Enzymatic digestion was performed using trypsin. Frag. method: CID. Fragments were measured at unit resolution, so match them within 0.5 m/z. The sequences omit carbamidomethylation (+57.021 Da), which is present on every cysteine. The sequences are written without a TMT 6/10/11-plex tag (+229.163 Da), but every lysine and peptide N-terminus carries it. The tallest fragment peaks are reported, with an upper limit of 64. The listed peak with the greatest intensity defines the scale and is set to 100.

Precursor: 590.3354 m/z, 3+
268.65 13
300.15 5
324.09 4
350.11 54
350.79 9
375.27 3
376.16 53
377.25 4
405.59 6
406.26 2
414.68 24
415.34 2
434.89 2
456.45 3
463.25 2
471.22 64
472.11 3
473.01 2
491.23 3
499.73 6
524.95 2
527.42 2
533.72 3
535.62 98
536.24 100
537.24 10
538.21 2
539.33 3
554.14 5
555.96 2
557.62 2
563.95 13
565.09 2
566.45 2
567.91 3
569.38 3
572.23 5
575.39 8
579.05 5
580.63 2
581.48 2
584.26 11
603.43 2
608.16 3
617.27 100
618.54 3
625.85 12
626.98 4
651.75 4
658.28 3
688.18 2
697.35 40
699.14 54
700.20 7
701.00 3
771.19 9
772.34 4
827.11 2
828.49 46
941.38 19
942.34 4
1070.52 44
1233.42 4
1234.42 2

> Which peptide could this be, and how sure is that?
ILSDIGLEYCK [very high, 99%]

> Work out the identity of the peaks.
268.65 is y(2) 2+; 350.11 is y(3) 2+; 376.16 is y(1); 414.68 is b(6) 2+ or y(4) 2+; 471.22 is y(5) 2+ or b(7) 2+; 499.73 is y(6) 2+; 535.62 is b(8) 2+; 536.24 is y(2); 537.24 is y(2) isotope; 584.26 is prec-H2O 3+; 617.27 is b(9) 2+; 658.28 is b(4); 697.35 is b(10) 2+; 699.14 is y(3); 700.20 is y(3) isotope; 771.19 is b(5); 772.34 is b(5) isotope; 828.49 is b(6) or y(4); 941.38 is y(5) or b(7); 1070.52 is b(8); 1233.42 is b(9); 1234.42 is b(9) isotope

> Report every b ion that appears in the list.
b4, b5, b8, b9 and b10.

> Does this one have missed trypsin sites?
Count: 0.

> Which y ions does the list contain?
y1, y2, y3 and y6.

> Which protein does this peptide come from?
Activity-dependent neuroprotector homeobox protein (Adnp, Q9Z103), residues 22 to 32.